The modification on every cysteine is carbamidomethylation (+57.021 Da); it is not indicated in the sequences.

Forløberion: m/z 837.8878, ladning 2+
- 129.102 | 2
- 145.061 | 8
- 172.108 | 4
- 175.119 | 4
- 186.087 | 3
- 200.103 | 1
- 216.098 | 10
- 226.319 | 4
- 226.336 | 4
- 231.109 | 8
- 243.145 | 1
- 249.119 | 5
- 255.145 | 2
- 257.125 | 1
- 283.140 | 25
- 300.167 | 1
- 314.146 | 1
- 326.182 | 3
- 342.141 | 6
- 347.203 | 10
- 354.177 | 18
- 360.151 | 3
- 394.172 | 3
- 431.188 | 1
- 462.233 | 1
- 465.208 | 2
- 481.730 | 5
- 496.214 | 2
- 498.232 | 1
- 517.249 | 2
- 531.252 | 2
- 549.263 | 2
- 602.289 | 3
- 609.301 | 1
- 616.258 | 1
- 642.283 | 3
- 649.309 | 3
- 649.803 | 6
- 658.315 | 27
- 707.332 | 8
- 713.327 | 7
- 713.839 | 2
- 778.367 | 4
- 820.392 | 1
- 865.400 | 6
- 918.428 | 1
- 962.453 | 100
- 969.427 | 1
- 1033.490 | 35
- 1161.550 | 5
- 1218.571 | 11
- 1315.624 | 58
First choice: GSSQPGQAPSAGTSDTAR (confidence 99%)
Elemental formula: C65H107N23O29
Calculated mass: 1673.7605 Da
Precursor mass error: +0.3 ppm
Bond coverage: 13 of 17
Source protein: Breast carcinoma-amplified sequence 1 homolog (Bcas1, Q3ZB98)
Location: 342-359
Ions assigned: 175.119 -> y1 | 347.203 -> y3 | 462.233 -> y4 | 549.263 -> y5 | 707.332 -> y7 | 778.367 -> y8 | 865.400 -> y9 | 962.453 -> y10 | 481.730 -> y10(2+) | 1033.490 -> y11 | 517.249 -> y11(2+) | 1161.550 -> y12 | 1218.571 -> y13 | 1315.624 -> y14 | 658.315 -> y14(2+) | 145.061 -> b2 | 360.151 -> b4 | 642.283 -> b7 | 713.327 -> b8 | 531.252 -> y5-H2O | 649.309 -> y14-H2O(2+) | 649.803 -> y14-NH3(2+) | 342.141 -> b4-H2O | 496.214 -> b6-H2O | 172.108 -> internal-QA-CO | 186.087 -> internal-GQ | 200.103 -> internal-QA | 216.098 -> internal-SQ | 257.125 -> internal-GQA | 283.140 -> internal-QPG | 354.177 -> internal-PGQA

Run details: The sample under study is from Rattus norvegicus. The sample: strain: Brown Norway; material: visual cortex; treatment: orchiectomy. Enzyme: trypsin. Note that the instrument was Orbitrap Exploris 480.